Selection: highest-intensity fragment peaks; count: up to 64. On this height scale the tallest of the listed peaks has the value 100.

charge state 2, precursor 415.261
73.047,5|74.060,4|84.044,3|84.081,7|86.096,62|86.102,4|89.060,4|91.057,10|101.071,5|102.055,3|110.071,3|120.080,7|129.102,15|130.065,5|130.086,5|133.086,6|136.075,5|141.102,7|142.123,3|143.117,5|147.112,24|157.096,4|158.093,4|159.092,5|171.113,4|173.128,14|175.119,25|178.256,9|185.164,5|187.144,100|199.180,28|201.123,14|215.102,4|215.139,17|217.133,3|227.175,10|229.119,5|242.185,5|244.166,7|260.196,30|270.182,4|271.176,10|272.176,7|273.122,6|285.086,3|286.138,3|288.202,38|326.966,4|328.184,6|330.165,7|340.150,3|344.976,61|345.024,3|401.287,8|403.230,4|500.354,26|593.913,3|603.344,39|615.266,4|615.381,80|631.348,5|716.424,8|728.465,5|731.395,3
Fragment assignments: 74.060 a1 | 86.096 imm(L/I) | 158.093 y1-NH3 | 175.119 y1 | 187.144 a2 | 199.180 internal IL-CO | 201.123 internal LD-CO | 215.102 internal DV | 215.139 b2 | 227.175 internal IL | 229.119 internal LD | 271.176 y2-NH3 | 288.202 y2 | 328.184 internal LDV | 330.165 b3 | 401.287 y3 | 500.354 y4 | 615.381 y5 | 728.465 y6
Putative IDs:
1) TLDVILR (high)
Modified residues: none
Monoisotopic mass: 828.5069 Da
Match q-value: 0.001
Measured neutral mass: 828.507 Da
Residues whose order the peaks leave open: none

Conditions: Sample details: organism: Saccharomyces cerevisiae. For digestion, trypsin was used. Fragmented using HCD.